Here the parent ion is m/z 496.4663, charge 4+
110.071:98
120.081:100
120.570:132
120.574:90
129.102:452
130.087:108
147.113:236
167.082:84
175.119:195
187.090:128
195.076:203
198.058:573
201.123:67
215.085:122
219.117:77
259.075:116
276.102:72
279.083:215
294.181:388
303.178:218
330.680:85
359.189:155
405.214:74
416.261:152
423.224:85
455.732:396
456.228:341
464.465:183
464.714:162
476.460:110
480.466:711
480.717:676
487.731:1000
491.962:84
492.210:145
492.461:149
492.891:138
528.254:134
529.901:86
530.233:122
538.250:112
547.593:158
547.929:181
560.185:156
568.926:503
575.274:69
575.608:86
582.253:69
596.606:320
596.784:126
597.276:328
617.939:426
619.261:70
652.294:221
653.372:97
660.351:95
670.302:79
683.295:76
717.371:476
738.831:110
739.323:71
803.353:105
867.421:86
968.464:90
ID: M[Oxidation]MVEHM[Oxidation]HSTSKNDEFK (uncertain, 60%); alternatively MM[Oxidation]VEHM[Oxidation]HSTSKNDEFK (uncertain, 40%)
From protein: Condensin complex subunit 1 (dpy-28, Q9U2M1)
Protein positions: 1377-1392
Species: Caenorhabditis elegans
Measured neutral mass: 1981.836 Da
Annotated peaks for the first candidate:
* 480.466 = p-CH4SO++++
* 480.717 = p-CH4SO++++ isotope
* 568.926 = y14+++
* 129.102 = y1-H2O
* 294.181 = y2
* 147.113 = y1
* 652.294 = y5
* 279.083 = b2
* 492.461 = p-NH3++++ isotope
* 492.210 = p-NH3++++
* 492.891 = y12+++
* 528.254 = y9++
* 596.784 = y10++
* 215.085 = b2-CH4SO
* 538.250 = y4
* 738.831 = y12++
* 130.087 = y1-NH3
* 803.353 = y13++
* 120.081 = F immonium
* 110.071 = H immonium
* 968.464 = y8
* 867.421 = y7
* 423.224 = y3
* 491.962 = p-H2O++++
* 670.302 = y11++
* 405.214 = y3-H2O

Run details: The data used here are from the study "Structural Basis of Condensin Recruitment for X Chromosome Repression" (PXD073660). Species of origin: Caenorhabditis elegans. Conditions of this sample: treatment: BS3 cross-linking; dose: 0.5 mM BS3; extract: in-gel trypsin digest of cross-linked bands. Protein cleavage by trypsin. The instrument used was Orbitrap Ascend.